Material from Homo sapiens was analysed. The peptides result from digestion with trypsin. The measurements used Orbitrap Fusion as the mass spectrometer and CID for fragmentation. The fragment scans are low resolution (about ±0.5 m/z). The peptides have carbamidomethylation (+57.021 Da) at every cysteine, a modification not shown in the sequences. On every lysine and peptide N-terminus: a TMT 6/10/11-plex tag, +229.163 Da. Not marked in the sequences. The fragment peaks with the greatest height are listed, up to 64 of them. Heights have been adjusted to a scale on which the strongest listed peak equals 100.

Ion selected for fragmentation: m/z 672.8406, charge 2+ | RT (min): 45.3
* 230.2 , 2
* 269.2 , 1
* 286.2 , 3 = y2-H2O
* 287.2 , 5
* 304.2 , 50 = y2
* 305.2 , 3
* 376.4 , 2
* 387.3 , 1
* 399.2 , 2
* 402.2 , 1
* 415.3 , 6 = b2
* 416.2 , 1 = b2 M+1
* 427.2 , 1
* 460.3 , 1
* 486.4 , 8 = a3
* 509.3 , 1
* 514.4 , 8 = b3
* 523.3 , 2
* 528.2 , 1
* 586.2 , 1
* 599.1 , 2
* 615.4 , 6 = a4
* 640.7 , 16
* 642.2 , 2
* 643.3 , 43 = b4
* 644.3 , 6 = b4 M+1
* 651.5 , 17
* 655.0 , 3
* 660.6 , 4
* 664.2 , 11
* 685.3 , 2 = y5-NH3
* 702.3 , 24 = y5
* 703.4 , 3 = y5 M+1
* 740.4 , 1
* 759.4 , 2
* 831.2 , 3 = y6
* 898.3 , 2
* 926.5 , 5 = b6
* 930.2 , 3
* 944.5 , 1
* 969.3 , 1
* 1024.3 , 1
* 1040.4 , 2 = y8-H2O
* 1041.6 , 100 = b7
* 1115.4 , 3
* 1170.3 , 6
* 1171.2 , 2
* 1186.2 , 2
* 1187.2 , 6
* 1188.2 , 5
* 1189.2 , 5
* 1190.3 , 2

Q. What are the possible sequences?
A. GQVEPWDER 0.99

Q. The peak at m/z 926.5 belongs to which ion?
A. Ion: b6. m/z: 926.5. Corresponds to the first 6 residues (GQVEPW), charge 1+.